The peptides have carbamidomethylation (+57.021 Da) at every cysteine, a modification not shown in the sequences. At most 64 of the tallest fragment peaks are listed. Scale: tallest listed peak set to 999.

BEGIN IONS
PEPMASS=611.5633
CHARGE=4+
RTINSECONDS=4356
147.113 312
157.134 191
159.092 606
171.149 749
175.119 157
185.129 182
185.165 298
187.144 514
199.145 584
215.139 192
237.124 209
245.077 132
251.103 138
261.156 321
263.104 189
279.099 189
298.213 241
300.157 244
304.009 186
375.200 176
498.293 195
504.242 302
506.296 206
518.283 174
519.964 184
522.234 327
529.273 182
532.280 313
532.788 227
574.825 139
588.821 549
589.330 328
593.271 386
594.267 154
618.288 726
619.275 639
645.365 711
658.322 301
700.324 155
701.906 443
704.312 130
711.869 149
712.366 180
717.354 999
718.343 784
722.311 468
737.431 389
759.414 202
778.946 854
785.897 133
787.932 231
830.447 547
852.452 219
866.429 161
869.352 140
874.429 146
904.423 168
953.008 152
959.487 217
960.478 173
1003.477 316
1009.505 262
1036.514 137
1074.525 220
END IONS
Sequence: LADLIERDHLLLATM(ox)EAM(ox)NGGK
Certainty: 99%
Competing matches: nothing close
Modified residues: oxidation on M15 and oxidation on M18; Molecular formula: C103H175N29O35S2; Calculated mass: 2442.2247 Da; Matched intensity: 32%; Backbone bonds with an ion: 14 of 21; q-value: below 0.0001; From protein: Aldehyde dehydrogenase 1A1 (ALDH1A1, P48644); Order not fixed by the main ion series: L1-A2, L4-H9
Assigned peaks: {"y1": 147.113, "y3": 261.156, "y4": 375.200, "y5": 522.234, "y6": 593.271, "y7": 722.311, "y8": 869.352, "b2": 185.129, "b3": 300.157, "b9 2+": 532.280, "b10 2+": 588.821, "b11 2+": 645.365, "b12 2+": 701.906, "b13 2+": 737.431, "y6-CH4SO": 529.273, "y7-H2O": 704.312, "b14-H2O 2+": 778.946, "a2": 157.134}
Probable co-eluting peptide: VVVAENFDEIVNNENK, charge 3, m/z 611.64; its peaks: b2 199.145, b3 298.213, b5 498.293, y4 504.242, y5 618.288, y6 717.354, b8 874.429, y8 959.487, b9 1003.477

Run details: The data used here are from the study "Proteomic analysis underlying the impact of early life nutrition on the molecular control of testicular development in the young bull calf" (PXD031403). The sample analysed here came from Bos taurus. The sample: material: testes parenchyma. The digestion used trypsin. Fragmentation was carried out by HCD, with Q Exactive as the instrument.